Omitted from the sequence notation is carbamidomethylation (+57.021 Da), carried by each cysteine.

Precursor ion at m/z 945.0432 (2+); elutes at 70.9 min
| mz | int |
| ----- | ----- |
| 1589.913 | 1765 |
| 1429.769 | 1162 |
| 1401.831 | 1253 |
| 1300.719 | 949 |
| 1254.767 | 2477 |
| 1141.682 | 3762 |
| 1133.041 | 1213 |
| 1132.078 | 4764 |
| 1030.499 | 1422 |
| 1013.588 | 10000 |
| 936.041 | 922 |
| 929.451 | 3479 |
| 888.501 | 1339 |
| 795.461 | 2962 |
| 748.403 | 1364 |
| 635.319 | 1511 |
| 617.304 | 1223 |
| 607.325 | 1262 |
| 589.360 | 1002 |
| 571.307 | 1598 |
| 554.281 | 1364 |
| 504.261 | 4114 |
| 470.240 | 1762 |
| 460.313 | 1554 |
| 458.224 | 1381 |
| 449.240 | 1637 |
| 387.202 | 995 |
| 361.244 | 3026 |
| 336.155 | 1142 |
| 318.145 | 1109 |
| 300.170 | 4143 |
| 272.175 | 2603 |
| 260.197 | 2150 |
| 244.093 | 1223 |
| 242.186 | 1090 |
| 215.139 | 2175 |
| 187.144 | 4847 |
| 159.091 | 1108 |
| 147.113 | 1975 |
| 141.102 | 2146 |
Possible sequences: {"LWSTFLKPDLVEVTLK": "near certain, 99%"}
Molecular formula: C91H145N19O24
Theoretical neutral mass: 1888.0710 Da
Mass error: +0.5 ppm
Intensity explained: 75%
Bonds covered: 12 of 15
Source protein: NADP-dependent oxidoreductase domain-containing protein (PSYICH_LOCUS1266, A0A9P0CCY1)
Organism: Psylliodes chrysocephalus
Precursor neutral mass: 1888.072 Da
Residues the ladder does not order: P8-V11
Peak annotations: {"147.113": "y1", "159.091": "imm W", "187.144": "internal TL-CO", "215.139": "internal TL", "242.186": "y2-H2O", "260.197": "y2", "272.175": "a2", "300.170": "b2", "318.145": "internal STF-H2O", "336.155": "internal STF", "361.244": "y3", "387.202": "b3", "449.240": "internal STFL", "460.313": "y4", "470.240": "b4-H2O", "554.281": "internal PDLVE", "589.360": "y5", "607.325": "a5", "617.304": "b5-H2O", "635.319": "b5", "748.403": "b6", "795.461": "y14^2", "888.501": "y15^2", "936.041": "p-H2O^2", "1013.588": "y9", "1141.682": "y10", "1254.767": "y11", "1300.719": "b11", "1401.831": "y12", "1429.769": "b12", "1589.913": "y14"}

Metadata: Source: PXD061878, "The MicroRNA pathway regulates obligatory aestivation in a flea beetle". The sample was sourced from Psylliodes chrysocephalus. Recorded for this sample: material: whole body, adult females (pool of 4). The protease here was trypsin. Recorded with HCD fragmentation (instrument: Q Exactive).